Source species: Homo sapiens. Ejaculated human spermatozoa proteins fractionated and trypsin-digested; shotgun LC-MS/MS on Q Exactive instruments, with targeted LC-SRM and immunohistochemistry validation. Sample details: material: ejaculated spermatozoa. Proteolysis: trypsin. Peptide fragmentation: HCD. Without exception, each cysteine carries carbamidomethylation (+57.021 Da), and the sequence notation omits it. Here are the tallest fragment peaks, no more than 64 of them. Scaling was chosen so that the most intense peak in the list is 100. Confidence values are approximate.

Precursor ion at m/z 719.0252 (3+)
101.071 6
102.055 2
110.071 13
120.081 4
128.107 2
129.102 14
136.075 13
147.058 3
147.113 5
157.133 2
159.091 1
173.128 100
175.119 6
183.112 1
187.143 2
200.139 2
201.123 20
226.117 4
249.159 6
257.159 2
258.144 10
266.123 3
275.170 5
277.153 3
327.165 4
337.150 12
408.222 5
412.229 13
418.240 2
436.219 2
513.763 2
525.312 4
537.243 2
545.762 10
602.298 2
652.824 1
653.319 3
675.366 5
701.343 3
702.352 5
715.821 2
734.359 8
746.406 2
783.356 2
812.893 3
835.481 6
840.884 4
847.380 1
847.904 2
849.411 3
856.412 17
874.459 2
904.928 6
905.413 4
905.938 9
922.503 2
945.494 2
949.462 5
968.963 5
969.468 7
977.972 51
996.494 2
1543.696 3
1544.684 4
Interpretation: SIGSVSCDGRDVSPNVIHQK (prob. 99%)
Mods: only the fixed ones
Formula: C88H147N29O32S
Precursor mass error: +2.3 ppm
Share of listed intensity explained: 69%
Bonds covered: 12 of 19
From protein: Tetraspanin-16 (TSPAN16, Q9UKR8)
Position in protein: 182-201
Neutral mass: 2154.054 Da
Marked peaks: 173.13 a2+, 977.97 y18++, 201.12 b2+, 856.41 y15++, 129.10 y1-H2O+, 412.23 y3+, 110.07 imm. H, 258.14 b3+, 905.94 y16++, 969.47 y18-H2O++ isotope, 835.48 y7+, 101.07 imm. Q, 949.46 y17++, 275.17 y2+, 675.37 y12++, 968.96 y18-H2O++, 147.11 y1+, 525.31 y4+, 327.17 b4-H2O+, 266.12 int HQ, 812.89 y14++, 257.16 y2-H2O+, 922.50 y8+, 847.90 y15-NH3++, 418.24 y7++, 183.11 b2-H2O+